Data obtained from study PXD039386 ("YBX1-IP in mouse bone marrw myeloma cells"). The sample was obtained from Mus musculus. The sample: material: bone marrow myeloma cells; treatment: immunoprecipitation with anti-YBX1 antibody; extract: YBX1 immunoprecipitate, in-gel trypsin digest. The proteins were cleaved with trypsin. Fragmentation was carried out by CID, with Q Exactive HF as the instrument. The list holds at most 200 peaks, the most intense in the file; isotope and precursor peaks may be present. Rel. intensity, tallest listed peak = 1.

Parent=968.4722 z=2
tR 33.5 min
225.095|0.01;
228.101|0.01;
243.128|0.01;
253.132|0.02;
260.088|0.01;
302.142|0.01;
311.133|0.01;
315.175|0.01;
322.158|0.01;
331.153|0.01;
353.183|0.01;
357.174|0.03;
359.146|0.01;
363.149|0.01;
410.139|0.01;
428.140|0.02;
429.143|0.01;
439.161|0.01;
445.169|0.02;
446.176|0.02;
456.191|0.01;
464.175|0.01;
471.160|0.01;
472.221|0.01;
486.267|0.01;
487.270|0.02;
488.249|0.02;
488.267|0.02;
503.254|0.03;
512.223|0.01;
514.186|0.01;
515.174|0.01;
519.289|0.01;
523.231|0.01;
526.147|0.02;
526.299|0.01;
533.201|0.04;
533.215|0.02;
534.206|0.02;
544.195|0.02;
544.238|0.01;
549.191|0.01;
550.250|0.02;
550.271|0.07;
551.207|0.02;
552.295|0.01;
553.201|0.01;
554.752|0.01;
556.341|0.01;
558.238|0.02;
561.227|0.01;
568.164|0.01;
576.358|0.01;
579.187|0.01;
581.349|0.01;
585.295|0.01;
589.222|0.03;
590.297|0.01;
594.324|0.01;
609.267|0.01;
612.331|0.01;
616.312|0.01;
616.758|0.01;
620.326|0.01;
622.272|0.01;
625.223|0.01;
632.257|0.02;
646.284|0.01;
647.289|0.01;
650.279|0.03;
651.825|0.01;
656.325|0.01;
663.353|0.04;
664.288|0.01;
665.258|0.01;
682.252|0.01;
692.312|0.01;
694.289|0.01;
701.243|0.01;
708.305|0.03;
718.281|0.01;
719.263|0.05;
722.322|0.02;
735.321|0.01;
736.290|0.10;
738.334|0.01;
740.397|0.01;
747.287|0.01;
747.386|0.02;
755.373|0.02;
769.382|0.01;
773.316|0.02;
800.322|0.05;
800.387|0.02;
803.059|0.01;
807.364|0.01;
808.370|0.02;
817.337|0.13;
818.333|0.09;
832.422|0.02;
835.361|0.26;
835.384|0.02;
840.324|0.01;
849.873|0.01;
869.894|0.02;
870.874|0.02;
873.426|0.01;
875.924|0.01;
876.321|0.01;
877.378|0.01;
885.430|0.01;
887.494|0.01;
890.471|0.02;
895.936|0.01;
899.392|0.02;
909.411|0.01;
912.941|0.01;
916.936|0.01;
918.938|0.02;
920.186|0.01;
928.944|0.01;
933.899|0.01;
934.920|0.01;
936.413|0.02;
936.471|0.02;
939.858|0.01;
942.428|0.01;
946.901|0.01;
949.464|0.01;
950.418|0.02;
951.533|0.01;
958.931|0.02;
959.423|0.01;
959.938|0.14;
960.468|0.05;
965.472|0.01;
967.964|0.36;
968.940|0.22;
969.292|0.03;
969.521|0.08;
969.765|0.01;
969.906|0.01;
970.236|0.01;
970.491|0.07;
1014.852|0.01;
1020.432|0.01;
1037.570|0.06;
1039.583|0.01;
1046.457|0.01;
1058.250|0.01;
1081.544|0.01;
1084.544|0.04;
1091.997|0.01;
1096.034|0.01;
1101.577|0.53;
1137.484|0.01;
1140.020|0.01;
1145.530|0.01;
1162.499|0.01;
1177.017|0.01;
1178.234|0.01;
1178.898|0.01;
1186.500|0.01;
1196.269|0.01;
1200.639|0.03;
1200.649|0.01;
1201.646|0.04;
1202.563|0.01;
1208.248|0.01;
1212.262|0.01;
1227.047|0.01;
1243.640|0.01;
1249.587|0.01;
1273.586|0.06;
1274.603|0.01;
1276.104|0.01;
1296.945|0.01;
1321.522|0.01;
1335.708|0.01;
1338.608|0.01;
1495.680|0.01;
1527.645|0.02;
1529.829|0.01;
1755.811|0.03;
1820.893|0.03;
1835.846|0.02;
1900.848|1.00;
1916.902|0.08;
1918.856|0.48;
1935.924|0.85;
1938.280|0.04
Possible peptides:
1) NASGDSGFVPNNILDIM[Oxidation]R [near certain, 99%]
Mods: oxidation on M17 | Chemical formula: C81H130N24O29S | Calculated mass: 1934.9156 Da | Mass error: +7.3 ppm | Explained intensity: 36% | Backbone bonds with an ion: 10 of 17 | Observed mass: 1934.930 Da | Residues the ladder does not order: N1-A2, G4-D5, S6-G7, P10-N11, N12-I13, D15-I16, M17-R18
Annotation: 260.088 int. SGD; 322.158 y2; 428.140 b5-NH3; 429.143 b5-NH3 M+1; 445.169 b5; 486.267 y4-CH4SO; 514.186 b6-H2O; 515.174 b6-NH3; 550.271 y4; 561.227 a7; 589.222 b7; 663.353 y5; 718.281 b8-H2O; 719.263 b8-NH3; 736.290 b8; 807.364 a9; 817.337 b9-H2O; 818.333 b9-H2O M+1; 832.422 y15(2+); 835.361 b9; 875.924 y16(2+); 890.471 y7; 936.471 precursor-CH4SO(2+); 1037.570 y9-CH4SO; 1046.457 b11; 1084.544 y9-NH3; 1101.577 y9; 1200.639 y10; 1201.646 y10 M+1; 1273.586 b13; 1935.924 precursor